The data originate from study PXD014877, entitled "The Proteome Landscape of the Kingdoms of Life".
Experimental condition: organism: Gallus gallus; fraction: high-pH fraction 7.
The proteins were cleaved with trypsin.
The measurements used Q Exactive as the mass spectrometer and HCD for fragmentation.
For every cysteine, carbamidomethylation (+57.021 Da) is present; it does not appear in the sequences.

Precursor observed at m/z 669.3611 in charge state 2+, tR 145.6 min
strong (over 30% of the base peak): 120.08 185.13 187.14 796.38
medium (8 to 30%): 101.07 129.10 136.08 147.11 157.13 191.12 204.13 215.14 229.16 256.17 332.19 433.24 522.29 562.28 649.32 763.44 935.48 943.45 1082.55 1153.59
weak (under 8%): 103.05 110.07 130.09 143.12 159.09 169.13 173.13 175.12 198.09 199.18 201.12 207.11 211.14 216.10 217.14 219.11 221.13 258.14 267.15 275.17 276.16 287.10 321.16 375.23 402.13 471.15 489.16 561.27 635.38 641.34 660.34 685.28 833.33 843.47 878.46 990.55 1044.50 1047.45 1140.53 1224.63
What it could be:
* LAAFGDGALFVEK [very high]
PTMs: none
Chemical formula: C63H96N14O18
Theoretical neutral mass: 1336.7027 Da
Precursor error: +3.7 ppm
Share of listed intensity explained: 47%
Bond coverage: 10 of 12
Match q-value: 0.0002
Measured neutral mass: 1336.708 Da
Assignments: imm. F = 120.08, y1-H2O = 129.10, y1-NH3 = 130.09, y1 = 147.11, a2 = 157.13, b2 = 185.13, internal AF-CO = 191.12, internal AF = 219.11, b3 = 256.17, y2-H2O = 258.14, y2 = 276.16, y4 = 522.29, y5 = 635.38, y7 = 763.44, y8 = 878.46, y9 = 935.48, y10 = 1082.55, y11 = 1153.59, y12 = 1224.63